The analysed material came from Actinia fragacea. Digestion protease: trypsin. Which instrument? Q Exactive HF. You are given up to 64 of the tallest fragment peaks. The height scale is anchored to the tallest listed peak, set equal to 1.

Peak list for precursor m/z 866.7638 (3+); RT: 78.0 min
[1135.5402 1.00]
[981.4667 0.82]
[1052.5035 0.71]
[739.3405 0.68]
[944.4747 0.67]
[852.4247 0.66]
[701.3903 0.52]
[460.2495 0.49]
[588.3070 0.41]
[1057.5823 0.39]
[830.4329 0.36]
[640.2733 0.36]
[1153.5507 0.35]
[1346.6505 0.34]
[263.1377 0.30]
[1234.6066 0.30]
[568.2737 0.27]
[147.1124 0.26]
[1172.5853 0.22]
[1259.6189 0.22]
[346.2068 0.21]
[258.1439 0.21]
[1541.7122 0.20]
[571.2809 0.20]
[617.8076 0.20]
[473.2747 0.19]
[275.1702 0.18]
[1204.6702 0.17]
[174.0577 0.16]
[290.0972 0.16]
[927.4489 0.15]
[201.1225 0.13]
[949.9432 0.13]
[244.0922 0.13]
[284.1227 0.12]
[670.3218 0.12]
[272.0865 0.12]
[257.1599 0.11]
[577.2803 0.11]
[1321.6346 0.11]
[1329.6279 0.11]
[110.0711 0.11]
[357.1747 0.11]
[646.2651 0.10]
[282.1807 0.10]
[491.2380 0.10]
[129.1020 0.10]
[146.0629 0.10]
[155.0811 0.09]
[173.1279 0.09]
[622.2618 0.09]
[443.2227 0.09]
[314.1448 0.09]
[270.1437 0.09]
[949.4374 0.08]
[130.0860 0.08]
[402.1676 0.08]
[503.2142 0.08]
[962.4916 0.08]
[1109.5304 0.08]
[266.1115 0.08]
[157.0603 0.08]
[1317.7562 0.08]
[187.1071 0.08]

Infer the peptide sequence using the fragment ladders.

The precursor, m/z 866.7638 with charge state 3+, has neutral mass 2597.270 Da.

y series, C-terminal end first, starting from the mass of water plus a proton (19.018):
y1 147.1124: +128.0946 = K
y2 275.1702: +128.0578 = Q
y3 346.2068: +71.0366 = A
y4 460.2495: +114.0427 = N
y5 588.3070: +128.0575 = Q
y6 701.3903: +113.0833 = L/I
y7 830.4329: +129.0426 = E
y8 944.4747: +114.0418 = N
y10 1172.5853: +228.1106 = possibly D + L/I, or E + V, or M + P (order not shown)
y11 1259.6189: +87.0336 = S
y12 1346.6505: +87.0316 = S
Last y ion to MH+: 1251.63 = a stretch of undetermined residues

b series, read from the N-terminus, beginning at a proton (1.007):
b1 174.0577: +173.0504 = M with the terminal +42.01
b3 402.1676: +228.1099 = possibly D + L/I, or E + V, or M + P (order not shown)
b4 503.2142: +101.0466 = T
b5 640.2733: +137.0591 = H
b6 739.3405: +99.0672 = V
b7 852.4247: +113.0842 = L/I
b8 981.4667: +129.0420 = E
b9 1052.5035: +71.0368 = A
b10 1153.5507: +101.0472 = T
b 1541.7122: +388.1615 = a stretch of undetermined residues

From b 1153.5507, y 1346.6505 and the neutral mass: 99.08 = V
From b 1541.7122, y 1172.5853 and the neutral mass: 115.01 = D
From b 1541.7122, y 944.4747 and the neutral mass: 113.10 = L/I

These singly charged ions give only part of the sequence: [Acetyl]-M<gap 228.1099>THVLEATVSSDLNELQNAQK. L = Leu or Ile.

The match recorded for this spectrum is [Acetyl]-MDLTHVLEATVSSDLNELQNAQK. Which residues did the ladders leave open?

228.1099: DL, 228.111 by calculation
Its calculated mass is 2597.264 Da, and the precursor gives 2597.270.

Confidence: 99%
Assignments: 110.0711 -> immonium H; 129.1020 -> y1-H2O; 130.0860 -> y1-NH3; 146.0629 -> a1; 147.1124 -> y1; 173.1279 -> int. TV-CO; 174.0577 -> b1; 187.1071 -> int. VS; 201.1225 -> int. TV; 244.0922 -> int. NE; 257.1599 -> y2-H2O; 258.1439 -> y2-NH3; 272.0865 -> int. SSD-H2O; 275.1702 -> y2; 290.0972 -> int. SSD; 314.1448 -> int. QNA; 346.2068 -> y3; 357.1747 -> int. LNE; 402.1676 -> b3; 443.2227 -> y4-NH3; 460.2495 -> y4; 491.2380 -> b8++; 503.2142 -> b4; 568.2737 -> b10-H2O++; 571.2809 -> y5-NH3; 577.2803 -> b10++; 588.3070 -> y5; 617.8076 -> b11-H2O++; 622.2618 -> b5-H2O; 640.2733 -> b5; 701.3903 -> y6; 739.3405 -> b6; 830.4329 -> y7; 852.4247 -> b7; 927.4489 -> y8-NH3; 944.4747 -> y8; 949.4374 -> b17++; 949.9432 -> b17++ M+1; 981.4667 -> b8; 1052.5035 -> b9; 1135.5402 -> b10-H2O; 1153.5507 -> b10; 1172.5853 -> y10; 1234.6066 -> b11-H2O; 1259.6189 -> y11; 1321.6346 -> b12-H2O; 1329.6279 -> y12-NH3; 1346.6505 -> y12; 1541.7122 -> b14